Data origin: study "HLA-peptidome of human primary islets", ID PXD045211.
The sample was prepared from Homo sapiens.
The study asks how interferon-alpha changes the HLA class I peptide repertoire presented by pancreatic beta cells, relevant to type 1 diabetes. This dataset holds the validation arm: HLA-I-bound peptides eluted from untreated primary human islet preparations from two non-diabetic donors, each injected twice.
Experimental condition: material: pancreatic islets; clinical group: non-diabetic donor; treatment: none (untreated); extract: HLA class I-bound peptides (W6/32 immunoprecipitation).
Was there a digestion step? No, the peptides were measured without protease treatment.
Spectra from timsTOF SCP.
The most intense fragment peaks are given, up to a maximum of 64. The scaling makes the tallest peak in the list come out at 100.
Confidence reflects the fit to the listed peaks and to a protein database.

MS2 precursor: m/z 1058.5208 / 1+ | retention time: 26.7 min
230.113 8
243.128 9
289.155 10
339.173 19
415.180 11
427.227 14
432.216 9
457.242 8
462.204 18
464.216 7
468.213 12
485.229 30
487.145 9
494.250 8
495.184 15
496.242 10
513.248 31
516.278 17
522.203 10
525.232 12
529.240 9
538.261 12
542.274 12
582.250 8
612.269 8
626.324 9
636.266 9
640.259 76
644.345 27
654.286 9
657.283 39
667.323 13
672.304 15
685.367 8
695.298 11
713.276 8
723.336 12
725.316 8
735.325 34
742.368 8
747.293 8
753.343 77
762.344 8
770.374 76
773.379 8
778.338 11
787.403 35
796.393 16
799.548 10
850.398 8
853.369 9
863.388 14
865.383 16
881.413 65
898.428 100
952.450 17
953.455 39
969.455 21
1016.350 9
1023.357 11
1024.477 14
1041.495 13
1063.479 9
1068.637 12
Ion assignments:
mz,ion
289.155,y(3)
516.278,y(5)
644.345,y(6)
773.379,y(7)
415.180,b(4)
657.283,b(6)
770.374,b(7)
898.428,b(8)
969.455,b(9)
525.232,b(5)-H2O
640.259,b(6)-NH3
753.343,b(7)-NH3
881.413,b(8)-NH3
952.450,b(9)-NH3
742.368,a(7)
1041.495,precursor-NH3
427.227,internal NLQA
485.229,internal EQNL
Suggested sequence: GEVEQNLQAA 0.99
Mods: none
Error: +9.0 ppm
Intensity explained: 51%
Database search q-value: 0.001
From protein: Periplakin (PPL, O60437)
Precursor neutral mass: 1057.514 Da